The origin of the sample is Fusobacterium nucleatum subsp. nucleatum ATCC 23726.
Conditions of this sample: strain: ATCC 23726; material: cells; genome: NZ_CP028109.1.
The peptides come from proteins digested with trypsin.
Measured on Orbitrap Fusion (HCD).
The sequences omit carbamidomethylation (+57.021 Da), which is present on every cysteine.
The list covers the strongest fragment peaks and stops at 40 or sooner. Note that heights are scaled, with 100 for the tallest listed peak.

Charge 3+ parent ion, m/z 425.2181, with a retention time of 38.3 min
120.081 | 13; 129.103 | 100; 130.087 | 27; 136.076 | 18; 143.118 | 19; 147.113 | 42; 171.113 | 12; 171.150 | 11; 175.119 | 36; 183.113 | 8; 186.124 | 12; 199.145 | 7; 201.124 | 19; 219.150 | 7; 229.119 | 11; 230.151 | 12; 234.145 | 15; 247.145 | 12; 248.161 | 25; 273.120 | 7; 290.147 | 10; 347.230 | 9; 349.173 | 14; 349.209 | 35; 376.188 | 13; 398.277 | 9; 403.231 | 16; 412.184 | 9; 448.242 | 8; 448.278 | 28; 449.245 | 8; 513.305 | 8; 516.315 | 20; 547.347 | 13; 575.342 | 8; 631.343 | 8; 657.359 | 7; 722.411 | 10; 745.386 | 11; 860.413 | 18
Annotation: y1 175.119; y2 290.147; y3 403.231; y4 516.315; y5 631.343; y6 745.386; y7 860.413; b2 229.119; y2-NH3 273.120; a2 201.124
Best hit: VEGKDNDLIDR
Estimated confidence: secure, 99%
Formula: C52H88N16O21
Error: +1.2 ppm
Share of listed intensity explained: 23%
Organism: Fusobacterium nucleatum
Observed mass: 1272.632 Da
Residues whose order the peaks leave open: V1-E2, G3-K4
Likely co-fragmented peptide: KVAVDSGAVVTTK/3 at m/z 425.58, with y1 147.113; y2 248.161; y3 349.209; b4 398.277; y4 448.278; b5 513.305; y5 547.347; b7 657.359